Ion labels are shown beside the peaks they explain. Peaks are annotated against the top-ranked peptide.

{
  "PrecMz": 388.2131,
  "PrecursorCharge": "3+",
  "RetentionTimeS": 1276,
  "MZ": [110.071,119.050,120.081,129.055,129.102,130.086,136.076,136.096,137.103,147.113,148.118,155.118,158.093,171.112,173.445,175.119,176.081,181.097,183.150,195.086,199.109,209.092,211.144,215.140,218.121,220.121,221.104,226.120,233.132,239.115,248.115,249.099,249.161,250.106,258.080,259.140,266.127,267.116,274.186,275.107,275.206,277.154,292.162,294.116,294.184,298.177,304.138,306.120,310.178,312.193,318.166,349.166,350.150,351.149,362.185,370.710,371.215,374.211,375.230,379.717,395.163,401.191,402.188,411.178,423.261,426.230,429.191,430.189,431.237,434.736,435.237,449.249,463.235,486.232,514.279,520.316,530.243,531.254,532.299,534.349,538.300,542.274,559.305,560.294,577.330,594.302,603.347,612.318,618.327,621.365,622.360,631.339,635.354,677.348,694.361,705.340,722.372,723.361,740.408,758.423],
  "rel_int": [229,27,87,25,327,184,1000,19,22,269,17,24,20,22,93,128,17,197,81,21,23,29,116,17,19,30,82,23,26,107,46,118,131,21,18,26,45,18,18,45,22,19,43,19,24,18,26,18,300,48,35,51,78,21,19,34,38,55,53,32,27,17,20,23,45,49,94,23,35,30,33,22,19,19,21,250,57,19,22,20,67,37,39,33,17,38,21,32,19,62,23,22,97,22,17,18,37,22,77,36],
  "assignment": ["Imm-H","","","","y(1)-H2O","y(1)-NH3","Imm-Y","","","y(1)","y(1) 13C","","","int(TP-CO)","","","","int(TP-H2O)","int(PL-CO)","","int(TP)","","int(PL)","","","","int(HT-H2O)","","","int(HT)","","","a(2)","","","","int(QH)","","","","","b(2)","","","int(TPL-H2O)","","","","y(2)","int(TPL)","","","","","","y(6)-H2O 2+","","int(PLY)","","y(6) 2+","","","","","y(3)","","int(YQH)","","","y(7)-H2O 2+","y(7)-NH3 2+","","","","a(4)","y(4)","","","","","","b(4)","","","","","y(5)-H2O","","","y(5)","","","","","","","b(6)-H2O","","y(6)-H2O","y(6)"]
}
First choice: LYQHTPLYK, probability 50%; IYQHTPLYK, probability 50%

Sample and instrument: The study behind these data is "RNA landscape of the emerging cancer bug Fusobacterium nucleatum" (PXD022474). Sample source (organism): Fusobacterium nucleatum subsp. nucleatum ATCC 23726. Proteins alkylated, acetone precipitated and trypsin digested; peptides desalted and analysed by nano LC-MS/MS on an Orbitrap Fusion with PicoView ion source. Experimental condition: strain: ATCC 23726. The peptides result from digestion with trypsin. Which instrument and fragmentation? Orbitrap Fusion and HCD.